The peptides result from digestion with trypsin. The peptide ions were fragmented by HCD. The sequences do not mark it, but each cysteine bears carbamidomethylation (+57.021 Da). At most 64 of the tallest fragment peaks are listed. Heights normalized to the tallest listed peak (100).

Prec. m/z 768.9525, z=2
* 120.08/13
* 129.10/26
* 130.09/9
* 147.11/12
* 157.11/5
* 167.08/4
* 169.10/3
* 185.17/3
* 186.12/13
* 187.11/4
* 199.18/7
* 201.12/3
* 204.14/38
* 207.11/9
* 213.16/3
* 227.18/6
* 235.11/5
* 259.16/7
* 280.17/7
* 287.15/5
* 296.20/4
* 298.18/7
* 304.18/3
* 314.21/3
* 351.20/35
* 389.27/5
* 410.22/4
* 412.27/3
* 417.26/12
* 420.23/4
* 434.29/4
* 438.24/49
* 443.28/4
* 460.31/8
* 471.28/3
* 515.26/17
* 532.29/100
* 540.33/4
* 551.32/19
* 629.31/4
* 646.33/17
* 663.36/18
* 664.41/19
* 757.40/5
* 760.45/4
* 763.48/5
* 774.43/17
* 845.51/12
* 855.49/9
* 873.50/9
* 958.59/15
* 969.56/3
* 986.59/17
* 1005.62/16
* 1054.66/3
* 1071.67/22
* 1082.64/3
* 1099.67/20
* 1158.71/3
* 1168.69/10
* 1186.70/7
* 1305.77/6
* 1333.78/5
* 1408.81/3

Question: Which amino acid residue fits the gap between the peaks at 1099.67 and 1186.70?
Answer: Between the peaks lies a gap of 87.03, matching serine (S), for which the residue mass is 87.03.

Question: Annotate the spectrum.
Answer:
mz,ion
147.11,y(1)+ +K
204.14,y(2)+ +G
351.20,y(3)+ +F
438.24,y(4)+ +S
551.32,y(5)+ +L
664.41,y(6)+ +L
763.48,y(7)+ +V
1005.62,y(9)+ +NK
304.18,b(2)+ +RF
417.26,b(3)+ +L
532.29,b(4)+ +D
646.33,b(5)+ +N
774.43,b(6)+ +K
873.50,b(7)+ +V
986.59,b(8)+ +L
1099.67,b(9)+ +L
1186.70,b(10)+ +S
1333.78,b(11)+ +F
129.10,y(1)-H2O+
130.09,y(1)-NH3+
186.12,y(2)-H2O+
187.11,y(2)-NH3+
420.23,y(4)-H2O+
287.15,b(2)-NH3+
515.26,b(4)-NH3+
629.31,b(5)-NH3+
757.40,b(6)-NH3+
855.49,b(7)-H2O+
969.56,b(8)-NH3+
1082.64,b(9)-NH3+
1168.69,b(10)-H2O+
389.27,a(3)+
845.51,a(7)+
958.59,a(8)+
1071.67,a(9)+
1158.71,a(10)+
1305.77,a(11)+
760.45,prec-NH3++
185.17,int. VL-CO
199.18,int. LL-CO
201.12,int. LS
207.11,int. SF-CO
213.16,int. VL
227.18,int. LL
235.11,int. SF
296.20,int. LLS-H2O
314.21,int. LLS
120.08,F immonium

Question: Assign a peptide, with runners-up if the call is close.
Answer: RFLDNKVLLSFGK (firm)

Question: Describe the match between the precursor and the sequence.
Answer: +5.2 ppm, based on a calculated m/z of 768.9485.

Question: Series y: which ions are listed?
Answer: y1, y2, y3, y4, y5, y6, y7 and y9.